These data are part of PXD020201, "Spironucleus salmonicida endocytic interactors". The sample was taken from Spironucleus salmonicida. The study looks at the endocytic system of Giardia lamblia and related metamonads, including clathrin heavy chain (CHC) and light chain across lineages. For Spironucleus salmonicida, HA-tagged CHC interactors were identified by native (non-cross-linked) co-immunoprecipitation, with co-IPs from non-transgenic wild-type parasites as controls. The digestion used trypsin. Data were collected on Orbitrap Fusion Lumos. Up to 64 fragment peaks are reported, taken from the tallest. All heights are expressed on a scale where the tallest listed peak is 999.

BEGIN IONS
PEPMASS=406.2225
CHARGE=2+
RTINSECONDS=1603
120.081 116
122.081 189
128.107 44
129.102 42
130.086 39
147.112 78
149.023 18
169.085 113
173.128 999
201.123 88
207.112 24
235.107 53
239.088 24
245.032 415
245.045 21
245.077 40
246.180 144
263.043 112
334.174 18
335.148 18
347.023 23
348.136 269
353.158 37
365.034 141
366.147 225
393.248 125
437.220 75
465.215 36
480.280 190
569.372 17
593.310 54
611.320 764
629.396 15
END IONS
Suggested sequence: SIMSFVK [confident]
PTMs: none; Formula: C37H62N8O10S; Calculated monoisotopic mass: 810.4310 Da; Backbone bonds with an ion: 5 of 6; Measured neutral mass: 810.430 Da
Marked peaks:
120.081 F immonium
129.102 y1-H2O
130.086 y1-NH3
147.112 y1
173.128 a2
201.123 b2
207.112 internal SF-CO
235.107 internal SF
246.180 y2
334.174 internal SFV
348.136 internal MSF-H2O
366.147 internal MSF
393.248 y3
465.215 internal MSFV
480.280 y4
593.310 y5-H2O
611.320 y5